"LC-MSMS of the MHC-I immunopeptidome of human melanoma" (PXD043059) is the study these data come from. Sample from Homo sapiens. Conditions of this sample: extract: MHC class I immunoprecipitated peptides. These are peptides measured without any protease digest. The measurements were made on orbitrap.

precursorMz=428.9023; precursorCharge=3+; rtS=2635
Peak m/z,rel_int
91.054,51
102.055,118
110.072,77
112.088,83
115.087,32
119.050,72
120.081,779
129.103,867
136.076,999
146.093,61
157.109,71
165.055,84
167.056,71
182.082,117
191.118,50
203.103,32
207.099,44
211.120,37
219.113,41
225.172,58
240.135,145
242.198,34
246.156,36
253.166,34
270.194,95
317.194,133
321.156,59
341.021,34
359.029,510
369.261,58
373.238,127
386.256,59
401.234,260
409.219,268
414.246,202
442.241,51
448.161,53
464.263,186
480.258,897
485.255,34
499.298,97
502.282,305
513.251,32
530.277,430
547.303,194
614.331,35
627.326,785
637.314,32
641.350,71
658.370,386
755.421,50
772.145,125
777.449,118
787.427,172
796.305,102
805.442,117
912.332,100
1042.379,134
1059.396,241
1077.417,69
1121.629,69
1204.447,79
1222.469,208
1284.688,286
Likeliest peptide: RLMEKFAARY - 99%
Molecular formula: C58H93N17O14S | Calculated mass: 1283.6809 Da | Precursor error: +3.3 ppm | Intensity explained: 60% | Cleavages seen: 7 of 9 | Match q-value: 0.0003
Explained peaks: Imm-E at 102.055; Imm-R-NH3 at 112.088; Imm-F at 120.081; Imm-Y at 136.076; y1 at 182.082; FA-CO internal at 191.118; FA internal at 219.113; a2 at 242.198; b2-NH3 at 253.166; b2 at 270.194; y2-NH3 at 321.156; a3 at 373.238; b3 at 401.234; y3 at 409.219; y4 at 480.258; a4 at 502.282; b4-NH3 at 513.251; b4 at 530.277; y5 at 627.326; b5-NH3 at 641.350; b5 at 658.370; y6 at 755.421; a6 at 777.449; b6-H2O at 787.427; b6 at 805.442; p at 1284.688